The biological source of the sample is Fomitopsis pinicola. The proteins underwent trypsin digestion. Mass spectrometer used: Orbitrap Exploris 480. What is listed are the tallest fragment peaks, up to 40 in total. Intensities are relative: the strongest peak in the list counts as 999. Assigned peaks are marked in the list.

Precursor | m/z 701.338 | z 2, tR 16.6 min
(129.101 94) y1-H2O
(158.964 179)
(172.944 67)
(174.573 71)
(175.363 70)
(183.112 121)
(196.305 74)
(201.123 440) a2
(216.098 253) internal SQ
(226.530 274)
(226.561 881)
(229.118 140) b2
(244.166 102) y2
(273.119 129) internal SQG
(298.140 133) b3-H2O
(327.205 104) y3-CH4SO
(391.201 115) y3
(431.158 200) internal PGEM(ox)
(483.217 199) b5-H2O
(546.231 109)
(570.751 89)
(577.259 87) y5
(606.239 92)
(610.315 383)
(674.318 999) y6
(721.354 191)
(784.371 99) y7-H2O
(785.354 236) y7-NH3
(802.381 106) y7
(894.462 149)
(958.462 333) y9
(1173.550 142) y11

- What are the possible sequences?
  1. EVSQGVQPGEM(ox)PK, probability 99%

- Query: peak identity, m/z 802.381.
  m/z 802.381 is labelled y7, which refers to the last 7 residues (QPGEMPK), charge 1+.

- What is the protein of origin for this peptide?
  T6SS Phospholipase effector Tle1-like catalytic domain-containing protein (FOMPIDRAFT_1022395, S8FQ71, Fomitopsis schrenkii), residues 247 to 259.

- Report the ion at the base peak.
  m/z 674.318: y6, the last 6 residues (PGEMPK), charge 1+.